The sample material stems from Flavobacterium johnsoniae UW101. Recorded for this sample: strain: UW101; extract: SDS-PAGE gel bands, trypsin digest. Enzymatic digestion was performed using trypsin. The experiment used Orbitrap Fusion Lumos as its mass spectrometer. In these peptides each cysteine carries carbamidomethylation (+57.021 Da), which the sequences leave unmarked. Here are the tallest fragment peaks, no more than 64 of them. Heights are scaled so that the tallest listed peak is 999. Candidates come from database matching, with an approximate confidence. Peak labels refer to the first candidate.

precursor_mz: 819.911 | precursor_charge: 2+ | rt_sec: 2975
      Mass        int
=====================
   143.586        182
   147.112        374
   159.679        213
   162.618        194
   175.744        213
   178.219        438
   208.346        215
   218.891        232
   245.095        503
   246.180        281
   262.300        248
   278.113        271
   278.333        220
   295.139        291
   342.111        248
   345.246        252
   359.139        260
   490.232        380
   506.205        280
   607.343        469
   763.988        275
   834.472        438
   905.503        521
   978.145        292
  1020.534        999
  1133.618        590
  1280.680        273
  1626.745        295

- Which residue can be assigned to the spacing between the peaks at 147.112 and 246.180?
  Gap of 99.068 observed, consistent with residue mass 99.068 for valine (V).

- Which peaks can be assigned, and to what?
  147.11 (y1), 246.18 (y2), 345.25 (y3), 607.34 (y5), 834.47 (y8), 905.50 (y9), 1020.53 (y10), 1133.62 (y11), 1280.68 (y12), 359.14 (b3), 506.21 (b4), 295.14 (b3-CH4SO), 342.11 (b3-NH3), 245.10 (internal PM[+15.9949])

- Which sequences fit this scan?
  NPM[+15.9949]FLN[+0.9840]AAGVFDVVK (0.95)

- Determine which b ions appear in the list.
  b3 and b4.

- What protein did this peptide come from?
  Periplasmic chaperone PpiD (Fjoh_1415, A5FK18), residues 118 to 132.

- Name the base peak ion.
  It is y10 at m/z 1020.534: the last 10 residues (NAAGVFDVVK), charge 1+.

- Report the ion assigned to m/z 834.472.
  m/z 834.472, ion y8, the last 8 residues (AGVFDVVK), charge 1+.